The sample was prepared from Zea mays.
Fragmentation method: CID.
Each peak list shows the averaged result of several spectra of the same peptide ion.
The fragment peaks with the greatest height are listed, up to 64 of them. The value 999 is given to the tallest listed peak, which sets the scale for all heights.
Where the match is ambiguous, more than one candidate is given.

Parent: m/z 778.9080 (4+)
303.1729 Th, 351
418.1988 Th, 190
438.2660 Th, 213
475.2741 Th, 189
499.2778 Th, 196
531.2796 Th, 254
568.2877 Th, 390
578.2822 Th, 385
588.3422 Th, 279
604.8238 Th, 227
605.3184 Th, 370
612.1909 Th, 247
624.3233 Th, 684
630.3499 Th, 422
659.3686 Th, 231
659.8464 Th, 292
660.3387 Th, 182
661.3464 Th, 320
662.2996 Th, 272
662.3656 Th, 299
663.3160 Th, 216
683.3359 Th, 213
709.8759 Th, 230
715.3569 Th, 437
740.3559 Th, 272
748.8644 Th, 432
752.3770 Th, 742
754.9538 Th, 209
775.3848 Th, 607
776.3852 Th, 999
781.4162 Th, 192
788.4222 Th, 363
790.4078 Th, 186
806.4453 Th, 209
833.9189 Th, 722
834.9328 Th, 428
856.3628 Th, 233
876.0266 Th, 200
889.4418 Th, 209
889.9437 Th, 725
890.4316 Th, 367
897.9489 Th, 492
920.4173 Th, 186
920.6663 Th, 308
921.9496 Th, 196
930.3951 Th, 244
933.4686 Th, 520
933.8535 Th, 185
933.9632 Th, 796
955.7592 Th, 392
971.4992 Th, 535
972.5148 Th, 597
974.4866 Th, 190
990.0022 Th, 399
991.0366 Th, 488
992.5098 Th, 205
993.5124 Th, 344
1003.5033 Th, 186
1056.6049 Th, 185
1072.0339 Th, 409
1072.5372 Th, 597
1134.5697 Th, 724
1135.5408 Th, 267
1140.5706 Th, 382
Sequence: DDVGKFIPVYLAQGILQHDPFEVLDQR
How sure: 99%
Close rivals: n/a
Mods: none
Theoretical neutral mass: 3111.6029 Da
Stretches of unproven order: D1-F6, P8-V9, L16-D19, P20-E22, Q26-R27
Assignments: 303.17 -> y2; 418.20 -> y3; 531.28 -> y4; 630.35 -> y5; 1003.50 -> y8; 748.86 -> y12 2+; 833.92 -> y14 2+; 897.95 -> y15 2+; 933.47 -> y16 2+; 990.00 -> y17 2+; 660.34 -> y17 3+; 662.30 -> b6; 775.38 -> b7; 971.50 -> b9; 1134.57 -> b10; 624.32 -> b11 2+; 659.85 -> b12 2+; 752.38 -> b14 2+; 889.44 -> y7-NH3; 740.36 -> y12-NH3 2+; 715.36 -> b13-NH3 2+; 933.96 -> y16 2+ isotope; 972.51 -> b9 isotope